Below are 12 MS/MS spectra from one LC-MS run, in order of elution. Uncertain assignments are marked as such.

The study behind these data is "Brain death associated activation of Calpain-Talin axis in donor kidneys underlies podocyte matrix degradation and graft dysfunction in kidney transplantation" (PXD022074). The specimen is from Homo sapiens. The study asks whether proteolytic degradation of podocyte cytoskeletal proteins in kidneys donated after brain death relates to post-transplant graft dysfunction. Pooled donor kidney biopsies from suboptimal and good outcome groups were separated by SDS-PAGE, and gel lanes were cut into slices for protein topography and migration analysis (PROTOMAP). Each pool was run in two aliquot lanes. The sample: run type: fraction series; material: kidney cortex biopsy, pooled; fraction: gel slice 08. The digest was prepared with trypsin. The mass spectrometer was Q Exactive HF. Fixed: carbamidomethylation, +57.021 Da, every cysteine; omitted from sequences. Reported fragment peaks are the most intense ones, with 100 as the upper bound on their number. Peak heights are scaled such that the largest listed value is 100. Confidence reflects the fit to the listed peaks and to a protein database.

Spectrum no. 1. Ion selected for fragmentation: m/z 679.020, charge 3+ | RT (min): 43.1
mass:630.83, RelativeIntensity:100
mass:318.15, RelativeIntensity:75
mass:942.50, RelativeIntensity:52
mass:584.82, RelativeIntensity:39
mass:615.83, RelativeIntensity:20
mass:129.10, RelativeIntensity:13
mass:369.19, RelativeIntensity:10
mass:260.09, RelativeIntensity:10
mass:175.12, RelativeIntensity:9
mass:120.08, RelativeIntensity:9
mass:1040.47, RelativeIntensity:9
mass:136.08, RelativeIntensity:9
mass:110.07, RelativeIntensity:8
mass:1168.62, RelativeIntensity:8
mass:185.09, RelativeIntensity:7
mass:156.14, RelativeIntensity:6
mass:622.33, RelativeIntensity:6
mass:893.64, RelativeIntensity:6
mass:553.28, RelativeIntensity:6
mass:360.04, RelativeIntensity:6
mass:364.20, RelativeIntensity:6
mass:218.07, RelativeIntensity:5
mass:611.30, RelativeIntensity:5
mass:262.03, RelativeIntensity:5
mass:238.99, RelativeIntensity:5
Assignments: [(175.12, "y1 +R"), (1168.62, "y10"), (584.82, "y10^2"), (185.09, "b2 +SP"), (611.30, "b6")]
Hits:
#1 SPEPSLPSAPPNVSEEKLR with an M+1 precursor (confidence 0.60)
#2 something else (confidence 0.40)

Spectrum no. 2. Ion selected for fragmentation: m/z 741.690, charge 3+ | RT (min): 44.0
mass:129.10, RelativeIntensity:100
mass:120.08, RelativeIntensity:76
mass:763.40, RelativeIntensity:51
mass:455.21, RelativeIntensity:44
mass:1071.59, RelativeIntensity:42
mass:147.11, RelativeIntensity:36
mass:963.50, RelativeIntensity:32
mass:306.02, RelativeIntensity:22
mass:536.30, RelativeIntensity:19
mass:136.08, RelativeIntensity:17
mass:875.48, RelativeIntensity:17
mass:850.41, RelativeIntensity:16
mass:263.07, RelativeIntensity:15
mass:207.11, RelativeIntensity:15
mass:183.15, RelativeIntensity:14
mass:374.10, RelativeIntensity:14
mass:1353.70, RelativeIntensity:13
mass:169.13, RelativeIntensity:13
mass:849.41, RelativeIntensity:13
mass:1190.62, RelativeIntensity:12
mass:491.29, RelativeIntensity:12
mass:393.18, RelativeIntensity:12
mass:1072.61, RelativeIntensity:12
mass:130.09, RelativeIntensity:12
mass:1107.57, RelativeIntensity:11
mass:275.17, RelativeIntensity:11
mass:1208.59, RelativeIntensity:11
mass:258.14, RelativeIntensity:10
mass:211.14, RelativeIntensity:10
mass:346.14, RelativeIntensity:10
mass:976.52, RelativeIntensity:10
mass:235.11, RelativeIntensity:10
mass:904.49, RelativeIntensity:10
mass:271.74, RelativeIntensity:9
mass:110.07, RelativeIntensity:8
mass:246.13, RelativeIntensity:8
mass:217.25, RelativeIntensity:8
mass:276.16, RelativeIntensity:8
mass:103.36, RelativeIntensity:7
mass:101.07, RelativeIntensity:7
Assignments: [(147.11, "y1 +K"), (275.17, "y2 +Q"), (875.48, "y7"), (1071.59, "y9 +PV"), (536.30, "y9^2"), (763.40, "y13^2"), (235.11, "b2 +FS"), (129.10, "y1-H2O"), (130.09, "y1-NH3"), (258.14, "y2-NH3"), (346.14, "b3-H2O"), (207.11, "a2"), (455.21, "int PLED"), (101.07, "Q immonium"), (120.08, "F immonium")]
Hits:
#1 FSEM(+15.99)DAPLEDPVTKEEIQK with an M+1 precursor (confidence 0.90)
Order taken from the database: F1-S2, E3-A6, P7-D10, P11-V12, T13-I17

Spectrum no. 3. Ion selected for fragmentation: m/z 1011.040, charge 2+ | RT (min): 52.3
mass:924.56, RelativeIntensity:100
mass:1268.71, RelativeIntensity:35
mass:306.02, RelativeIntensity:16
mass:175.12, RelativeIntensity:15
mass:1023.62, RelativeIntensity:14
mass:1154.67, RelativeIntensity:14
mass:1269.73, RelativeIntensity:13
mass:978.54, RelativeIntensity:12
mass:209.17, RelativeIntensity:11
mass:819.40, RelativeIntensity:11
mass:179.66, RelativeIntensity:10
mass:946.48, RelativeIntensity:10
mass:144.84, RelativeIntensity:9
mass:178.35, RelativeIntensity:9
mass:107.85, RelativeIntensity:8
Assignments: [(175.12, "y1 +R"), (924.56, "y8"), (1023.62, "y9 +V"), (1154.67, "y10 +M"), (1268.71, "y11 +N"), (978.54, "precursor-CH4SO^2")]
Hits:
#1 IM(+15.99)ESFKNMVPQQALVIR with an M+1 precursor (confidence 0.90)
Order taken from the database: I1-K6, P10-I16

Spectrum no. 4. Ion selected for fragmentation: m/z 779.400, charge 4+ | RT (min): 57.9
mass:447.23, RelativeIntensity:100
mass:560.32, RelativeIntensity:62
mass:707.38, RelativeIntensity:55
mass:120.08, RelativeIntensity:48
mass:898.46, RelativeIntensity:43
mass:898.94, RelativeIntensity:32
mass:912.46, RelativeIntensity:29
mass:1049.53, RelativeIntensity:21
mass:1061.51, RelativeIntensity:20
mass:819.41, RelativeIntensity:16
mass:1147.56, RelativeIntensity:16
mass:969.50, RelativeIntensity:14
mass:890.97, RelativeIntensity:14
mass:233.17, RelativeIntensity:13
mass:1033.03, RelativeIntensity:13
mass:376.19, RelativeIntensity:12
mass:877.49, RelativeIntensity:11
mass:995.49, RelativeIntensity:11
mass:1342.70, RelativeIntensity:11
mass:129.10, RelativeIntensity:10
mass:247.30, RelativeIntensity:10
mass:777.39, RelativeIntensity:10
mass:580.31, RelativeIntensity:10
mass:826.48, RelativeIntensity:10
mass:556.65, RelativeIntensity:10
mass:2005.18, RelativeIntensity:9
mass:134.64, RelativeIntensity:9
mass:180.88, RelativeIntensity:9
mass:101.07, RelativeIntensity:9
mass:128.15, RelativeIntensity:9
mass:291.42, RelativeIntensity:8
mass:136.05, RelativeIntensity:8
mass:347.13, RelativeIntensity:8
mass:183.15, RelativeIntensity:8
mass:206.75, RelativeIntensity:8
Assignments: [(376.19, "y3 +SNR"), (447.23, "y4 +A"), (560.32, "y5 +I"), (707.38, "y6 +F"), (877.49, "y8 +GL"), (1049.53, "y10 +N(+0.98)G"), (1342.70, "b12"), (819.41, "b15^2 +HTG"), (912.46, "b16^2 +W"), (1033.03, "b18^2 +IQ"), (1147.56, "b21^2 +N(+0.98)GG"), (101.07, "Q immonium"), (120.08, "F immonium")]
Hits:
#1 VVSRELEEETGLHTGWIQN(+0.98)GGLFIASNR with an M+1 precursor (confidence 0.90)
Order taken from the database: V1-L12, H13-G15, I17-Q18, N19-G20, S26-R28

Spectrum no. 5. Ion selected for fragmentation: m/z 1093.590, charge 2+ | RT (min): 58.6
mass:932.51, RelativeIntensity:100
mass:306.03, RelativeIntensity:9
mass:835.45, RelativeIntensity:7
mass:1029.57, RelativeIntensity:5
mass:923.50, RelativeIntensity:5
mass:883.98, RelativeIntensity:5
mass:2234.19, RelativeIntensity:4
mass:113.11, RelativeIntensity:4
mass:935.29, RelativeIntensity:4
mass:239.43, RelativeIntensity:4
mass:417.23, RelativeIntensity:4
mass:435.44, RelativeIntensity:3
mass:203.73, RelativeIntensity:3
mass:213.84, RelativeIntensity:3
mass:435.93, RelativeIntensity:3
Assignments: no assignments
Hits: no peptide assigned

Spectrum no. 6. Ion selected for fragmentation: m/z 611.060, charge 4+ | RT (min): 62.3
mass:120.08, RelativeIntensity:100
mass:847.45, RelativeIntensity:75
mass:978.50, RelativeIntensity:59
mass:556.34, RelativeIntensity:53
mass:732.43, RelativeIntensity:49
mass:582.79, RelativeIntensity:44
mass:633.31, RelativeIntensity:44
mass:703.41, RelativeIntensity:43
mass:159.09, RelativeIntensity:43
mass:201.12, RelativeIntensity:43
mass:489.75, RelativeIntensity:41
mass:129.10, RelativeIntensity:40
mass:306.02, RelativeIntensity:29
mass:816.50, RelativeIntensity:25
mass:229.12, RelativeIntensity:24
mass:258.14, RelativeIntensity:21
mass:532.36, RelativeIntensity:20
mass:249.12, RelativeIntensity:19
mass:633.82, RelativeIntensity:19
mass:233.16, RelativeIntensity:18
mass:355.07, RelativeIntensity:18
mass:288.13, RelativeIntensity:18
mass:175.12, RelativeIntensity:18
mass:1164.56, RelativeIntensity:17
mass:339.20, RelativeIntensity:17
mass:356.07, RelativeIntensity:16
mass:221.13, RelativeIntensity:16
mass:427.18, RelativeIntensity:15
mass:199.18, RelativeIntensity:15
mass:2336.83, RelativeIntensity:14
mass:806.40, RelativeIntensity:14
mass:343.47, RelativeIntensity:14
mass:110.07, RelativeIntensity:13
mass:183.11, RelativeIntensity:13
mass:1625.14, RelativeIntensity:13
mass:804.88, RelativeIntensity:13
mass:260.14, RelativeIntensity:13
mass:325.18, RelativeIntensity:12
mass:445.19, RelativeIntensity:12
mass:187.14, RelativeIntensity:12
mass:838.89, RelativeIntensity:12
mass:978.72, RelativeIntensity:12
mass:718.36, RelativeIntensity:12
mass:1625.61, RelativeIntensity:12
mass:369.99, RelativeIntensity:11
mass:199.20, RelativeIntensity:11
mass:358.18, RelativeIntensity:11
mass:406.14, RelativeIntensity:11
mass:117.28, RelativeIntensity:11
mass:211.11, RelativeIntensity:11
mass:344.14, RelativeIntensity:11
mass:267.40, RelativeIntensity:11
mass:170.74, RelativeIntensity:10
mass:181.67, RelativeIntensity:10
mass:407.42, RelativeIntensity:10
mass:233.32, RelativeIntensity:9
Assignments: [(175.12, "y1 +R"), (532.36, "y4 +TKK"), (732.43, "y6 +AE"), (847.45, "y7 +D"), (978.50, "y8 +M"), (489.75, "y8^2"), (1164.56, "y9 +W"), (582.79, "y9^2"), (633.31, "y10^2 +T"), (804.88, "y13^2 +DDL"), (229.12, "b2 +EV"), (211.11, "b2-H2O"), (358.18, "b3-H2O"), (201.12, "a2"), (260.14, "int TW-CO"), (288.13, "int TW"), (344.14, "int LDD"), (445.19, "int TLDD"), (120.08, "F immonium"), (159.09, "W immonium")]
Hits:
#1 EVFIQTLDDLTWMDAETKKR with an M+2 precursor (confidence 0.75)
#2 EVFIQ(+0.98)TLDDLTWMDAETKKR with an M+1 precursor (confidence 0.15)

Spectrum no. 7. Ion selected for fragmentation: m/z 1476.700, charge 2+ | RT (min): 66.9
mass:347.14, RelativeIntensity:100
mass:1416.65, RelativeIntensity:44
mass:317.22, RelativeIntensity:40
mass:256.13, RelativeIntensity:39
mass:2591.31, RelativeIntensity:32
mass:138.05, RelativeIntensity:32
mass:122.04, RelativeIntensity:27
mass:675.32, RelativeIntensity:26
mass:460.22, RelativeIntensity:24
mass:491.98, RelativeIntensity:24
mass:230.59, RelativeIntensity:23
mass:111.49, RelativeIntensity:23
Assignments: [(317.22, "y3 +GLK"), (675.32, "y6 +NDE"), (1416.65, "y13"), (347.14, "b3 +SCV"), (460.22, "b4 +L")]
Hits:
#1 SCVLFNCAALASQIAAEQNLDNDEGLK with an M+1 precursor (confidence 0.50)
#2 SCVLFN(+0.98)CAALASQIAAEQNLDNDEGLK (confidence 0.05)
#3 something else (confidence 0.45)

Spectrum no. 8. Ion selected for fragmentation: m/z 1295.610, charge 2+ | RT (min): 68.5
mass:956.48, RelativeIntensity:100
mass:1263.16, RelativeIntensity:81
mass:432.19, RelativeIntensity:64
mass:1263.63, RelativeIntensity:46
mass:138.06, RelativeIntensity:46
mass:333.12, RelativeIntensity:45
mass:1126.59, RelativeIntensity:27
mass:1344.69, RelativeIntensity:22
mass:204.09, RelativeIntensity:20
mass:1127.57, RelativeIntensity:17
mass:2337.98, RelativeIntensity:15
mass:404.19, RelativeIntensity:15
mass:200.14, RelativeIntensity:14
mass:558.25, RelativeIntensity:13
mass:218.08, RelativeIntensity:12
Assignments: [(956.48, "y9"), (1126.59, "y11 +GL"), (1344.69, "y13 +AF"), (333.12, "b3 +GM(+15.99)Q"), (432.19, "b4 +V")]
Hits:
#1 GM(+15.99)QVINPMGWDAFGLPAENAAVER with an M+1 precursor (confidence 0.30)
#2 GM(+15.99)QVIN(+0.98)PMGWDAFGLPAENAAVER (confidence 0.25)
#3 something else (confidence 0.45)

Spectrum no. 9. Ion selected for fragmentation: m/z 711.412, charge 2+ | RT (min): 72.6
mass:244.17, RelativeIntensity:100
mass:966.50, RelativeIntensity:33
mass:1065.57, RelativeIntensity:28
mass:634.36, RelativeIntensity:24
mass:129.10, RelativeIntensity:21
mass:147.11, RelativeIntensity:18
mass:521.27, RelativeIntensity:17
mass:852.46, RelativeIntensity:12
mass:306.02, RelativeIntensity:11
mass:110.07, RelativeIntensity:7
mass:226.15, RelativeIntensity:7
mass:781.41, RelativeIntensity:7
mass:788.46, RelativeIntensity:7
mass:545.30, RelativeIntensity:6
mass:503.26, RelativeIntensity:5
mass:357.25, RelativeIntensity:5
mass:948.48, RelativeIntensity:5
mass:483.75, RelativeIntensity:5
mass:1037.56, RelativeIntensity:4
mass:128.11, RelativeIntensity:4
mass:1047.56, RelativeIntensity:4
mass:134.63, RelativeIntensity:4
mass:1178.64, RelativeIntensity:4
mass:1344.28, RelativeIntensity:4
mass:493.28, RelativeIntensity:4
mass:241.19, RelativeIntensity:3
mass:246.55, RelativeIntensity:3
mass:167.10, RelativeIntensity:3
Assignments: [(147.11, "y1 +K"), (244.17, "y2 +P"), (357.25, "y3 +I"), (788.46, "y7"), (521.27, "b4"), (634.36, "b5 +L"), (781.41, "b6 +F"), (852.46, "b7 +A"), (966.50, "b8 +N"), (483.75, "b8^2"), (1065.57, "b9 +V"), (1178.64, "b10 +I"), (129.10, "y1-H2O"), (226.15, "y2-H2O"), (503.26, "b4-H2O"), (948.48, "b8-H2O"), (1047.56, "b9-H2O"), (128.11, "a1"), (241.19, "a2"), (493.28, "a4"), (110.07, "H immonium")]
Hits:
#1 (+42.01)-LLDHLFANVIPK (confidence 0.85)
#2 something else (confidence 0.15)
Order taken from the database: L1-H4

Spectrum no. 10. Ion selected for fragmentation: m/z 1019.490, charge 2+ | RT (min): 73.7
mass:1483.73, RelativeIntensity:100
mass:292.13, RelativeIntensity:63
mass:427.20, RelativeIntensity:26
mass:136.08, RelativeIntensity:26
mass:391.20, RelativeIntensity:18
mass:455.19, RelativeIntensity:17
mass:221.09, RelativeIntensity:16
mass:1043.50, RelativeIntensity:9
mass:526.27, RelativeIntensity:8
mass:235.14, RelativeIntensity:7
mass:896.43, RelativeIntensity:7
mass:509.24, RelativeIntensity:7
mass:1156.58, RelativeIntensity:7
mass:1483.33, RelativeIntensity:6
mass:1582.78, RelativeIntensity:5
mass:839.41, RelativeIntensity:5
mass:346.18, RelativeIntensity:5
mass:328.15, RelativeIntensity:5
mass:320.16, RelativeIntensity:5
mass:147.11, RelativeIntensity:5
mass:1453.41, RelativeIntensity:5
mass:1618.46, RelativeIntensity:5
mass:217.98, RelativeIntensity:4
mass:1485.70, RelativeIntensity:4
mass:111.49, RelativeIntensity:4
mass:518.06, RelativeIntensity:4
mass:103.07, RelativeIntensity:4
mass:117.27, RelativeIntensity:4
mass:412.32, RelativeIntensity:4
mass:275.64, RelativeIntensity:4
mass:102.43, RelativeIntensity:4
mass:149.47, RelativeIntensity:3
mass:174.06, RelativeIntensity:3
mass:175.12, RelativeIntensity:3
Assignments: [(175.12, "y1 +R"), (839.41, "y7"), (896.43, "y8 +G"), (1043.50, "y9 +F"), (1156.58, "y10 +L"), (1483.73, "y13 +PTE"), (1582.78, "y14 +V"), (221.09, "b2 +YG"), (292.13, "b3 +A"), (455.19, "b4 +Y"), (427.20, "a4"), (391.20, "int GAYV"), (136.08, "Y immonium")]
Hits:
#1 YGAYVPTELFGSELFMGR with an M+1 precursor (confidence 0.99)
Order taken from the database: Y1-G2, P6-E8, S12-G17

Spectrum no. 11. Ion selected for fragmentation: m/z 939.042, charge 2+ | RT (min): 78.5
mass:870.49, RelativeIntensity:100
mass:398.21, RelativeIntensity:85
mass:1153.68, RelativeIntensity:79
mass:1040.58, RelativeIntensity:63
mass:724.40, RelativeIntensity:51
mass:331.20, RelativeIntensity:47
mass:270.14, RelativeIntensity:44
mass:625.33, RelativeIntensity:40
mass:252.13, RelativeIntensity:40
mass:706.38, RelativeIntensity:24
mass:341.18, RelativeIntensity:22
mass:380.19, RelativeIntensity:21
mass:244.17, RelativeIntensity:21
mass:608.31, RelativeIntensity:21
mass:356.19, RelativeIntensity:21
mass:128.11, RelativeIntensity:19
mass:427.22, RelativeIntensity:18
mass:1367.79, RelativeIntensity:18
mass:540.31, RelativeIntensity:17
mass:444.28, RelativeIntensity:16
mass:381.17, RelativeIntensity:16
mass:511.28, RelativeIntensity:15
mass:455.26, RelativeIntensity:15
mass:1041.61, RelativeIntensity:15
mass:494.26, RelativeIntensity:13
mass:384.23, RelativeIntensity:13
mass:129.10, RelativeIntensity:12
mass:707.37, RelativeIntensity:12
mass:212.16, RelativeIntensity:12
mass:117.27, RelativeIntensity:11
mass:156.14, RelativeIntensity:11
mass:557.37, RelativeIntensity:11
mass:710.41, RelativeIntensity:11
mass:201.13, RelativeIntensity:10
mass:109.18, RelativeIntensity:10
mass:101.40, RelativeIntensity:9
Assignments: [(244.17, "y2 +PK"), (331.20, "y3 +S"), (444.28, "y4 +I"), (557.37, "y5 +I"), (870.49, "y8 +PSE"), (1040.58, "y10 +GI"), (1153.68, "y11 +I"), (270.14, "b2 +(+42.01)-IN"), (341.18, "b3 +A"), (398.21, "b4 +G"), (511.28, "b5 +L"), (625.33, "b6 +N"), (724.40, "b7 +V"), (129.10, "y1-H2O"), (252.13, "b2-H2O"), (380.19, "b4-H2O"), (381.17, "b4-NH3"), (494.26, "b5-NH3"), (608.31, "b6-NH3"), (706.38, "b7-H2O"), (707.37, "b7-NH3"), (128.11, "a1"), (356.19, "int NAGL"), (384.23, "int GLNV"), (427.22, "int IPSE")]
Hits:
#1 (+42.01)-INAGLNVIGIPSEIISPK (confidence 0.65)
#2 something else (confidence 0.35)

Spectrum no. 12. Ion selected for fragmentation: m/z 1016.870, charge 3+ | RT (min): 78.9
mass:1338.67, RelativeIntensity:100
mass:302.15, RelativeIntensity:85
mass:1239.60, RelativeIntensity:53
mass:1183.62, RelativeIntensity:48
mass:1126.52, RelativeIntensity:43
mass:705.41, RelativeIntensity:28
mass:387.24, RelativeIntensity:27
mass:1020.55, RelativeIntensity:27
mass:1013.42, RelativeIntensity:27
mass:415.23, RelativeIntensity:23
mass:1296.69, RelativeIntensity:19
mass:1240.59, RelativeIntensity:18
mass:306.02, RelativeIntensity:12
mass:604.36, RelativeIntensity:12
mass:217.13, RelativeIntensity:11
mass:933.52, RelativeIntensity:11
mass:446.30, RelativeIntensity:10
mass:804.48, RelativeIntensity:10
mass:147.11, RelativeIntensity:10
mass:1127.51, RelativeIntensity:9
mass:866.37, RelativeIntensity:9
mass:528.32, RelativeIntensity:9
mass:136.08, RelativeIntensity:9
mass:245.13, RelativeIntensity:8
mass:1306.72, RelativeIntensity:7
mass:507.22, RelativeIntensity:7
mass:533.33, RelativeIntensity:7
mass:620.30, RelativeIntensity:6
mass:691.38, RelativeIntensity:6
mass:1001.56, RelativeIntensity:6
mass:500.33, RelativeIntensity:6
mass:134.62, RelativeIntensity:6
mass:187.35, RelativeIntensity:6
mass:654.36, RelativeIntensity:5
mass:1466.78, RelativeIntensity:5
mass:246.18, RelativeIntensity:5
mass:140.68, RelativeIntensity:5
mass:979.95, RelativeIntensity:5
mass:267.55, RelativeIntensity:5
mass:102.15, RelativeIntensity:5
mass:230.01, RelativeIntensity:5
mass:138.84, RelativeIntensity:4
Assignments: [(147.11, "y1 +K"), (246.18, "y2 +V"), (446.30, "y4 +SL"), (533.33, "y5 +S"), (604.36, "y6 +A"), (705.41, "y7 +T"), (804.48, "y8 +V"), (933.52, "y9 +E"), (1020.55, "y10 +S"), (1183.62, "y11 +Y"), (1296.69, "y12 +L"), (866.37, "b7"), (1013.42, "b8 +F"), (507.22, "b8^2"), (1126.52, "b9 +L"), (1239.60, "b10 +I"), (620.30, "b10^2"), (1338.67, "b11 +V"), (217.13, "int PF-CO"), (245.13, "int PF"), (302.15, "int PFG"), (415.23, "int PFGL"), (528.32, "int PFGLL"), (691.38, "int PFGLLY"), (136.08, "Y immonium")]
Hits:
#1 (+42.01)-VNSEQEHFLIVPFGLLYSEVTASSLVK (confidence 0.80)
#2 something else (confidence 0.20)